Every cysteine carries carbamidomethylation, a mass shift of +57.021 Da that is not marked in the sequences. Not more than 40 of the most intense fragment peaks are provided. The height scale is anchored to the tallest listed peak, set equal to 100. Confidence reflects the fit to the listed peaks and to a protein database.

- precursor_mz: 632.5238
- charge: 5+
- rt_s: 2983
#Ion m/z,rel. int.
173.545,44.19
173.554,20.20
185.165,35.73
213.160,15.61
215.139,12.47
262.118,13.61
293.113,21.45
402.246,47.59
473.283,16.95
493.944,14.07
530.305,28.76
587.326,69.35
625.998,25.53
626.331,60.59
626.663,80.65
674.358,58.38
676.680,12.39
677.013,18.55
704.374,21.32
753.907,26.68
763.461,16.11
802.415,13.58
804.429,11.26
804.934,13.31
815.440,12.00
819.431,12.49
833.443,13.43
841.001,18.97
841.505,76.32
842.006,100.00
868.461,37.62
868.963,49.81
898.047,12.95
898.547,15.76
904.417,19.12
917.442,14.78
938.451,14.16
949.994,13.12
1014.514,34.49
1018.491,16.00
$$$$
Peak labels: 402.25 = y4+, 473.28 = y5+, 530.31 = y6+, 587.33 = y7+, 674.36 = y8+, 676.68 = b17+++, 677.01 = b17+++ isotope, 704.37 = b11++, 753.91 = b12++, 802.42 = y9+, 804.43 = b13++, 804.93 = b13++ isotope, 868.46 = b15++, 868.96 = b15++ isotope, 917.44 = y10+, 938.45 = b7+, 949.99 = b16++, 1014.51 = b17++, 1018.49 = y11+
Interpretation: CLREEIHKDLLVTGAYEITDQSGGAGGLR - 99%
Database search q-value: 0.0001
Precursor neutral mass: 3157.583 Da

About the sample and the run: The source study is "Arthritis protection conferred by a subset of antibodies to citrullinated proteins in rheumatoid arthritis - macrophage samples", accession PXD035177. The origin of the sample is Mus musculus. Sample details: material: macrophage protein extract; treatment: LPS stimulation overnight; dose: 500 ng/ml LPS; extract: immunoprecipitation with biotinylated monoclonal antibody. The peptides come from proteins digested with trypsin. MS/MS on Orbitrap Fusion Lumos, fragmentation by HCD.